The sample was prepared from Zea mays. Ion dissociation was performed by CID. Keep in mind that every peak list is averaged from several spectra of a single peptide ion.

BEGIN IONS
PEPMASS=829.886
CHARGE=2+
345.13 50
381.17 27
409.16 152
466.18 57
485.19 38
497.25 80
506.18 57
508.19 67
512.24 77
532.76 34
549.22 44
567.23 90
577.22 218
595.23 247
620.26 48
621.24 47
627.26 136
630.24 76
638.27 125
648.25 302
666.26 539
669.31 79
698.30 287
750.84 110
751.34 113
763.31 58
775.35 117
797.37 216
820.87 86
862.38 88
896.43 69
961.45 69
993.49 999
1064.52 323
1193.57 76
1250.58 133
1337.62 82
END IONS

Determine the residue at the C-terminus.
R (arginine).

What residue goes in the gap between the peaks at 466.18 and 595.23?
The gap amounts to 129.05; the matching residue is glutamate (E) at residue mass 129.04.

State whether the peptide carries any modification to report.
The answer is no.

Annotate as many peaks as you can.
  512.24 y4
  627.26 y5
  698.30 y6
  797.37 y7
  896.43 y8
  993.49 y9
  497.25 y9(2+)
  1064.52 y10
  532.76 y10(2+)
  1193.57 y11
  1250.58 y12
  1337.62 y13
  669.31 y13(2+)
  750.84 y14(2+)
  409.16 b4
  466.18 b5
  595.23 b6
  666.26 b7
  763.31 b8
  862.38 b9
  961.45 b10
  577.22 b6-H2O
  648.25 b7-H2O
  381.17 a4
  567.23 a6
  638.27 a7
  820.87 precursor-H2O(2+)
  345.13 internal-SGEA
  751.34 y14(2+)+i

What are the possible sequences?
1) ASYSGEAPVVADYSSR	99%

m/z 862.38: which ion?
At m/z 862.38: b9, corresponding to the first 9 residues (ASYSGEAPV), charge 1+.

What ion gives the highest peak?
m/z 993.49 is labelled y9, which refers to the last 9 residues (PVVADYSSR), charge 1+.